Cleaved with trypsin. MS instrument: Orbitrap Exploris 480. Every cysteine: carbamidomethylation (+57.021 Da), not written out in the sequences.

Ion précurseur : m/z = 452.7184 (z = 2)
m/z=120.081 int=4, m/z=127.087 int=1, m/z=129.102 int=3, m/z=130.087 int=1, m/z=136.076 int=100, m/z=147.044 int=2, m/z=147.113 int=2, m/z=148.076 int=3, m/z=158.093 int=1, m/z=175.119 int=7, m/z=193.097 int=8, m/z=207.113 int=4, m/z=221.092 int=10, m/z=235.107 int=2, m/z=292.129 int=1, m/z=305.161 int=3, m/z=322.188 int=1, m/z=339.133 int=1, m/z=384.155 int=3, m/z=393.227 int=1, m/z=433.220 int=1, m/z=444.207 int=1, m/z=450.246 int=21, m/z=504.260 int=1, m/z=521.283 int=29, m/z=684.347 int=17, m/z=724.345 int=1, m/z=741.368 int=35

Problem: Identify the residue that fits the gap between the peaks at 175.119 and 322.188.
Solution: Gap 147.069: phenylalanine (F), residue mass 147.068.

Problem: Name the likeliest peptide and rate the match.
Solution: YGYAGAFR, near certain, 99%

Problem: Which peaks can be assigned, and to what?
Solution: 175.12 (y1); 322.19 (y2); 393.23 (y3); 450.25 (y4); 521.28 (y5); 684.35 (y6); 741.37 (y7); 221.09 (b2); 384.16 (b3); 158.09 (y1-NH3); 305.16 (y2-NH3); 433.22 (y4-NH3); 504.26 (y5-NH3); 724.35 (y7-NH3); 193.10 (a2); 444.21 (prec-NH3²⁺); 207.11 (internal YA-CO); 235.11 (internal YA); 292.13 (internal GYA); 120.08 (immonium F); 136.08 (immonium Y)